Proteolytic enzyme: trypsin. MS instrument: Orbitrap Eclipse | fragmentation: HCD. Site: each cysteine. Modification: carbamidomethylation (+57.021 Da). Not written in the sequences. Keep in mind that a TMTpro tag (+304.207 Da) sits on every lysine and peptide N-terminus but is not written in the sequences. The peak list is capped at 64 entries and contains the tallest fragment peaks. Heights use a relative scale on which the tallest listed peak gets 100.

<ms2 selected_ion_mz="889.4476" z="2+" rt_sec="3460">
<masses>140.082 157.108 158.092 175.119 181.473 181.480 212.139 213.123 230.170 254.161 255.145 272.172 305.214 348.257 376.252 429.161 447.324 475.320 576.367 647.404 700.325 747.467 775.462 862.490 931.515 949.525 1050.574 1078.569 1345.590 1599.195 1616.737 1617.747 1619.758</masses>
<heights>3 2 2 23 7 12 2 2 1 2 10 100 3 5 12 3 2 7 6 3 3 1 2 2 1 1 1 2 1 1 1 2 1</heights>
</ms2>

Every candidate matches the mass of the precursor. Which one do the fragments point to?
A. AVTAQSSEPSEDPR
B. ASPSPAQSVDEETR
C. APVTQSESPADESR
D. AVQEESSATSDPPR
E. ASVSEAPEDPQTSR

Option A: AVTAQSSEPSEDPR.

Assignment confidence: 99%
Labelled peaks: y1-H2O 157.108 | y1-NH3 158.092 | y1 175.119 | y2-H2O 254.161 | y2-NH3 255.145 | y2 272.172 | intact tag 305.214 | a1 348.257 | b1 376.252 | internal PSED 429.161 | a2 447.324 | b2 475.320 | b3 576.367 | b4 647.404 | y6 700.325 | a5 747.467 | b5 775.462 | b6 862.490 | b7-H2O 931.515 | b7 949.525 | a8 1050.574 | b8 1078.569